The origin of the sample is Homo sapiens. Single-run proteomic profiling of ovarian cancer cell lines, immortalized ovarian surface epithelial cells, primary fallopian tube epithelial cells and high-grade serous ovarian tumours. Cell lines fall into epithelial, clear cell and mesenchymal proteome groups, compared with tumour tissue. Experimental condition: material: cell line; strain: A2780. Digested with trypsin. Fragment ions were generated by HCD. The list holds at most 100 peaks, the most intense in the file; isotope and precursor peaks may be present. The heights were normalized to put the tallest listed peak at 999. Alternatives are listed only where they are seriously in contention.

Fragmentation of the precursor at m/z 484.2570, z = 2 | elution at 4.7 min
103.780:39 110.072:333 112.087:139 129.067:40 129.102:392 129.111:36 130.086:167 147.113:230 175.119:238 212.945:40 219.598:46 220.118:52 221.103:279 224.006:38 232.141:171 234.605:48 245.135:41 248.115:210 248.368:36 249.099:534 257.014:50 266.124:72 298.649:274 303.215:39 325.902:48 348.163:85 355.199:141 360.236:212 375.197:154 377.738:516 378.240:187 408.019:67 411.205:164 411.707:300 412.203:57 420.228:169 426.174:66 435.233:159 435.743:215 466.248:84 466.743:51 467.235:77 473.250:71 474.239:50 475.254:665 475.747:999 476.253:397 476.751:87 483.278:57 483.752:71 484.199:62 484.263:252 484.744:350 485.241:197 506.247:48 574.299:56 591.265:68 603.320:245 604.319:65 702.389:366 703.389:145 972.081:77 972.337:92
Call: QHVQDGRK (prob. 99%)
Modifications: none; Chemical formula: C39H66N16O13; Error: -0.1 ppm; Source protein: RNA exonuclease 1 homolog (REXO1, Q8N1G1); Protein positions: 1031-1038; Organism: Homo sapiens; Measured neutral mass: 966.499 Da; Stretches of unproven order: Q4-D5
Matched peaks: 147.113 y1 +K, 303.215 y2 +R, 360.236 y3 +G, 603.320 y5 +QD, 702.389 y6 +V, 420.228 y7++ +H, 266.124 b2 +QH, 411.205 b7++, 129.102 y1-H2O, 130.086 y1-NH3, 411.707 y7-NH3++, 248.115 b2-H2O, 249.099 b2-NH3, 348.163 b3-NH3, 475.747 precursor-NH3++, 110.072 H immonium, 112.087 R-NH3 immonium, 476.253 precursor-NH3++ isotope, 476.751 precursor-NH3++ 2nd isotope, 604.319 y5 isotope, 703.389 y6 isotope